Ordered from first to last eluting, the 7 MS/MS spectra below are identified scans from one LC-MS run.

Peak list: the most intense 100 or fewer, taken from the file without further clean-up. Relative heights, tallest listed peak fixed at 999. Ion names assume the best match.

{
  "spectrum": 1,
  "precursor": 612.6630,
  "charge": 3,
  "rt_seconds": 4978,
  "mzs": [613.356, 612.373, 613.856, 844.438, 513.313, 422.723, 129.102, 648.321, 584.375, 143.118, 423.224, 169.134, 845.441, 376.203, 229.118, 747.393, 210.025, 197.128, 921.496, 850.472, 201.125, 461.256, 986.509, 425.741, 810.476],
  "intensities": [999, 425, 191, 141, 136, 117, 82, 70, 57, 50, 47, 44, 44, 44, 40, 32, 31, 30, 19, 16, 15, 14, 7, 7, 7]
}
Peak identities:
648.321,y6
747.393,y7
844.438,y8
422.723,y8++
986.509,y10
229.118,b2
376.203,b7++
850.472,b8
425.741,b8++
921.496,b9
461.256,b9++
129.102,y1-H2O
201.125,a2
169.134,internal PV-CO
197.128,internal PV
423.224,internal PEPV
845.441,y8 isotope
Proposed peptide: VEAKPEPVAAPVVEDASK
Confidence: 90%
Formula: C81H134N20O28
Species: Pseudomonas putida
Order not shown by the fragments: V1-E2, A3-P7, V13-K18

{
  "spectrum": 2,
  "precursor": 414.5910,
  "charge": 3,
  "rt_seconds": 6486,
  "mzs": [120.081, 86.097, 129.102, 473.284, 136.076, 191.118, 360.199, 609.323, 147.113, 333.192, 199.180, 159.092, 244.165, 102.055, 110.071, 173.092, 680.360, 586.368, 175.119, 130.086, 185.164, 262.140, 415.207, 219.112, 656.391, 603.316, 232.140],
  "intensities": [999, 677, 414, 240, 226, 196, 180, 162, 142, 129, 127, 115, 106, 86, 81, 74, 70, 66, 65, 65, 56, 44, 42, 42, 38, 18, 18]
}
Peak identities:
175.119,y1
232.140,y2
360.199,y3
473.284,y4
586.368,y5
656.391,b6
86.097,imm. L/I
102.055,imm. E
Proposed peptide: LKTEALLLQGR
Confidence: 99%
Formula: C55H100N16O16
Species: Pseudomonas putida
Order not shown by the fragments: L1-L6

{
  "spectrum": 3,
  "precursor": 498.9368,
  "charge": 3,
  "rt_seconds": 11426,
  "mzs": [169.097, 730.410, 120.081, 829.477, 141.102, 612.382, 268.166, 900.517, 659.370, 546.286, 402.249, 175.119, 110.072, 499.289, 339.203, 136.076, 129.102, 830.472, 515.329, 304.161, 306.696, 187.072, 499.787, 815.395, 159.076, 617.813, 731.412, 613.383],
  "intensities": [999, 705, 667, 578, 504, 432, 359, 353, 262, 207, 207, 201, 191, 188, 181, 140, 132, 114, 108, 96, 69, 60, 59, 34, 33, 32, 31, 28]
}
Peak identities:
175.119,y1
402.249,y4
515.329,y5
612.382,y6
306.696,y6++
187.072,b2
159.076,a2
268.166,internal PLG
120.081,imm. F
136.076,imm. Y
613.383,y6 isotope
Proposed peptide: GESVVYTFPLGIGR
Confidence: 90%
Formula: C69H107N17O20
Species: Pseudomonas putida
Order not shown by the fragments: G1-E2, S3-F8, G11-G13

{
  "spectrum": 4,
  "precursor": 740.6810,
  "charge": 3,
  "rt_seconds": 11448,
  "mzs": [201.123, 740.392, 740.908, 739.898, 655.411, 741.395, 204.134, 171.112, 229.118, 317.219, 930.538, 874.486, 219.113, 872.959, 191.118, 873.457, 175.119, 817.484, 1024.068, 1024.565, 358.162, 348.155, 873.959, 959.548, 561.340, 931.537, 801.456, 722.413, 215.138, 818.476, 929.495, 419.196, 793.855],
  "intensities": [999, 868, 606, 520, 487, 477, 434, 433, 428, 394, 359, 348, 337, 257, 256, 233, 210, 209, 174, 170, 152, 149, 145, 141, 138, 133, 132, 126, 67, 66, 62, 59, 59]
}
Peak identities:
204.134,y2
317.219,y3
561.340,y5
229.118,b2
358.162,b3
201.123,a2
171.112,internal IG
Proposed peptide: DIELYSMC[Carbamidomethyl]EHHMLPFIGK
Confidence: 90%
Formula: C99H150N24O28S3
Species: Pseudomonas putida
Order not shown by the fragments: D1-I2, L4-L13, P14-F15, G17-K18

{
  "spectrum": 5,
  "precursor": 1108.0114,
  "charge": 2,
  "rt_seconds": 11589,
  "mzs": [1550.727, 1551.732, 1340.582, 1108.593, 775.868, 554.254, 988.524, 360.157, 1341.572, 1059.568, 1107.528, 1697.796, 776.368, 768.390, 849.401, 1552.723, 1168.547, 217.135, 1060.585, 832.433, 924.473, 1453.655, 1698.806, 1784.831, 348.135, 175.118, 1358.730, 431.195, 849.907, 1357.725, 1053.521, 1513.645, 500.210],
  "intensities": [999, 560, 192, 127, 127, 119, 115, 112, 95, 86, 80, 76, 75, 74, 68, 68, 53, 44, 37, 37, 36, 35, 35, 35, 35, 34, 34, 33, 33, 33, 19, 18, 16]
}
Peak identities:
175.118,y1
554.254,y4
768.390,y6
924.473,y8
1053.521,y9
1168.547,y10
1340.582,y12
1453.655,y13
1550.727,y14
775.868,y14++
1697.796,y15
849.401,y15++
1784.831,y16
360.157,b3
431.195,b4
500.210,b5-H2O
217.135,a2
776.368,y14++ isotope
849.907,y15++ isotope
1551.732,y14 isotope
1552.723,y14 2nd isotope
1698.806,y15 isotope
Proposed peptide: MLDASFPLGDDEGVTITYDR
Confidence: 99%
Formula: C96H147N23O35S
Species: Pseudomonas putida
Order not shown by the fragments: M1-D3, G9-D10, G13-V14, T15-I16, T17-D19

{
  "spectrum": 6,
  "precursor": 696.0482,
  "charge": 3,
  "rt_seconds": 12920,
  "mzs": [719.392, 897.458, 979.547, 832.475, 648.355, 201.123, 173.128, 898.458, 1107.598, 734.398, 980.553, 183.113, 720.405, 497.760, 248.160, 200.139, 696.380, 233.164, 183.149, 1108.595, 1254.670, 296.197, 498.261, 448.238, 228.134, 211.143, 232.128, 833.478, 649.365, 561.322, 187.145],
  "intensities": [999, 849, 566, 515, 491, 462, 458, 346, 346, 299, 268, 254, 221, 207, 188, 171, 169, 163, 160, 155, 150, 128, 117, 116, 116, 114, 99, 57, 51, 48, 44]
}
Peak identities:
248.160,y2
448.238,y4
561.322,y5
648.355,y6
719.392,y7
832.475,y8
979.547,y9
228.134,b2
734.398,b7
897.458,b8
497.760,b9++
1107.598,b10
1254.670,b11
200.139,a2
173.128,internal SL-CO
183.113,internal SL-H2O
183.149,internal PL-CO
201.123,internal SL
211.143,internal PL
498.261,b9++ isotope
833.478,y8 isotope
898.458,b8 isotope
980.553,y9 isotope
1108.595,b10 isotope
Proposed peptide: NIGQHALYPLFIASLAETK
Confidence: 99%
Formula: C97H152N24O27
Species: Pseudomonas putida
Order not shown by the fragments: N1-I2, G3-L7, A16-E17, T18-K19

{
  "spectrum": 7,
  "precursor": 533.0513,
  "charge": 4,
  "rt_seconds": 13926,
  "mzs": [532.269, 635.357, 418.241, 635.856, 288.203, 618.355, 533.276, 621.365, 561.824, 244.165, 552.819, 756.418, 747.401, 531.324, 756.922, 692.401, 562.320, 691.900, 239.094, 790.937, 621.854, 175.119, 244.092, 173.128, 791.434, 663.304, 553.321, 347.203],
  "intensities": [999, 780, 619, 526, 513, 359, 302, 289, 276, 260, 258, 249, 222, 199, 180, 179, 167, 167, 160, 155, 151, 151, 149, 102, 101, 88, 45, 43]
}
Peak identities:
175.119,y1
347.203,y3
418.241,y4
531.324,y5
618.355,y6
747.401,y7
561.824,b10++
635.357,b11++
691.900,b12++
756.418,b13++
552.819,b10-H2O++
790.937,b14-H2O++
553.321,b10-H2O++ isotope
635.856,b11++ isotope
692.401,b12++ isotope
756.922,b13++ isotope
791.434,b14-H2O++ isotope
Proposed peptide: GRRPNLVLESFLESLAATR
Confidence: 90%
Formula: C93H157N29O28
Species: Pseudomonas putida
Order not shown by the fragments: G1-S10, A17-T18

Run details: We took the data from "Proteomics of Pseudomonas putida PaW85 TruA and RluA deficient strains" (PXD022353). In terms of species, the sample is from Pseudomonas putida KT2440. Recorded for this sample: strain: PaW85 (KT2440 isogenic); material: whole cells; genotype: truA deletion; medium: M9 glucose + casamino acids; time: mid-log phase. Enzyme used for proteolysis: trypsin. The measurements were made on LTQ Orbitrap XL.